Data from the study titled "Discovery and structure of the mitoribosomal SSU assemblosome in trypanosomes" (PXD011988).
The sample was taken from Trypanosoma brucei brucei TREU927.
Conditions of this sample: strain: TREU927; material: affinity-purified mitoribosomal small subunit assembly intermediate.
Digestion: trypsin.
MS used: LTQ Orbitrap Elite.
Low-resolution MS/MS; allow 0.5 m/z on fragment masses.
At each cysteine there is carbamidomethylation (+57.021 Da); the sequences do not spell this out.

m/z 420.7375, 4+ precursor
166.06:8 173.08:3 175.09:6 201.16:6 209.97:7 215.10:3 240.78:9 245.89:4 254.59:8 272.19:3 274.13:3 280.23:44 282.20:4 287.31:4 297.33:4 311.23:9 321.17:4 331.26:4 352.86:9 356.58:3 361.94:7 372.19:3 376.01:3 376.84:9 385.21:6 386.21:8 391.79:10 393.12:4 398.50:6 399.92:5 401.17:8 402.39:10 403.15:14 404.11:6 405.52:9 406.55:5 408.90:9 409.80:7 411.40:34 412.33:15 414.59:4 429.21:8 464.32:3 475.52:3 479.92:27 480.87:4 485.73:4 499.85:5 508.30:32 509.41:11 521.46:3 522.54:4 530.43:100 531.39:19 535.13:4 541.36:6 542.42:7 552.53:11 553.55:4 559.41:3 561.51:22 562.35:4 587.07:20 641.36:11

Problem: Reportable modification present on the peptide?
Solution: No, nothing to report.

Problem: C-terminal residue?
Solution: R (arginine).

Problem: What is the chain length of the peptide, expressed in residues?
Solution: 14 residues.

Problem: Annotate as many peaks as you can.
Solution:
175.09 → y_1
331.26 → y_2
559.41 → y_4
280.23 → y_4 2+
479.92 → y_8 2+
530.43 → y_9 2+
587.07 → y_10 2+
391.79 → y_10 3+
508.30 → b_4
254.59 → b_4 2+
311.23 → b_5 2+
561.51 → b_10 2+
552.53 → b_10-H2O 2+
509.41 → b_4 iso1

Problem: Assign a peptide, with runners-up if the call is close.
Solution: RLTHITLNGDVERR - 0.99

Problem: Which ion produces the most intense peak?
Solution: Ion y_9 2+ is the peak at m/z 530.43: the last 9 residues (TLNGDVERR), charge 2+.

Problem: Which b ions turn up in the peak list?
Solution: b4, b5 and b10.

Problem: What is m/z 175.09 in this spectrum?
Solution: m/z 175.09 corresponds to y_1, i.e. the last residue (R), charge 1+.